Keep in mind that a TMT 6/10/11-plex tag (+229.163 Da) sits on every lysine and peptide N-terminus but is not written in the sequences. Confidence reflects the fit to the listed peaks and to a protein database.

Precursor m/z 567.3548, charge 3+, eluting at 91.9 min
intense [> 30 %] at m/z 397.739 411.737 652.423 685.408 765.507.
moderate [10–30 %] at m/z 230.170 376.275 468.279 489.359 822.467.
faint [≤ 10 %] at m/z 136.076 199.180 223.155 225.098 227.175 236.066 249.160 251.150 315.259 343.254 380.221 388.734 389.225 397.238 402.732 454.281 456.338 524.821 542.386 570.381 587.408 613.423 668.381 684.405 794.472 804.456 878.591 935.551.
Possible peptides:
1. LLNDHLLYLK - secure, 99%
Modifications: only the fixed ones
Calculated monoisotopic mass: 1699.0438 Da
Intensity explained: 82%
Cleavages seen: 9 of 9
Organism: Drosophila melanogaster
Observed mass: 1699.043 Da
Order not fixed by the main ion series: none
Fragment annotation: imm. Y (136.076), LL-CO internal (199.180), HL-CO internal (223.155), LL internal (227.175), whole tag (230.170), HL internal (251.150), a1 (315.259), b1 (343.254), y1 (376.275), b5-H2O^2 (402.732), b5^2 (411.737), b2 (456.338), b6^2 (468.279), y2 (489.359), b7^2 (524.821), a3 (542.386), b3 (570.381), y3 (652.423), b4-NH3 (668.381), b4 (685.408), y4 (765.507), a5 (794.472), b5-H2O (804.456), b5 (822.467), y5 (878.591), b6 (935.551)

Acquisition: The sample was obtained from Drosophila melanogaster. Conditions of this sample: run type: fraction series; strain: w1118; material: thorax (skeletal muscle), male; mixed conditions: age 1 week and 8 weeks; fraction: 11. Protease: trypsin. For these measurements the instrument was Orbitrap Fusion and fragmentation was done by HCD.